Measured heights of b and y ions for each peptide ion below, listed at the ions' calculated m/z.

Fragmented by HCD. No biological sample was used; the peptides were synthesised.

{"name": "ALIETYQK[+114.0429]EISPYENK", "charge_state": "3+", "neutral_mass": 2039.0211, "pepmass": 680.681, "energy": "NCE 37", "mz": [147.113,185.128,261.156,298.213,325.661,390.198,553.262,611.309,650.314,737.346,850.430,979.473,1221.611], "rel": [12,53,48,10,9,11,17,11,100,78,23,22,13], "assignment": ["y1","b2","y2","b3","y5²⁺","y3","y4","y9²⁺","y5","y6","y7","y8","y9"]}

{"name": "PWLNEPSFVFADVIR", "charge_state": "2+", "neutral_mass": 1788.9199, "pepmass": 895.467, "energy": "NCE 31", "mz": [175.119,284.139,288.203,387.271,397.223,502.298,511.266,573.336,575.816,640.309,720.404,819.472,846.941,966.541,1053.573,1150.625,1279.668,1393.711,1506.795], "rel": [7,100,3,14,26,4,14,5,3,26,11,6,1,4,6,90,12,24,20], "assignment": ["y1","b2","y2","y3","b3","y4","b4","y5","y10²⁺","b5","y6","y7","y14²⁺","y8","y9","y10","y11","y12","y13"]}

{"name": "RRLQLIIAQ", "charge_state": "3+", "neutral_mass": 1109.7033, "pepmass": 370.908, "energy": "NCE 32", "mz": [147.076,218.114,277.680,334.222,390.764,447.306,482.824,667.436,780.520], "rel": [34,7,11,41,100,49,13,10,12], "assignment": ["y1","y2","b4²⁺","b5²⁺","b6²⁺","b7²⁺","b8²⁺","b5","b6"]}

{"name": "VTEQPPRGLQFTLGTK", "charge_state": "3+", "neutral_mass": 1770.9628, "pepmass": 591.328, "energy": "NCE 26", "mz": [201.123,305.182,330.166,458.225,609.354,657.880,721.909,786.431,836.954], "rel": [20,3,3,5,5,100,28,83,81], "assignment": ["b2","y3","b3","b4","y11²⁺","y12²⁺","y13²⁺","y14²⁺","y15²⁺"]}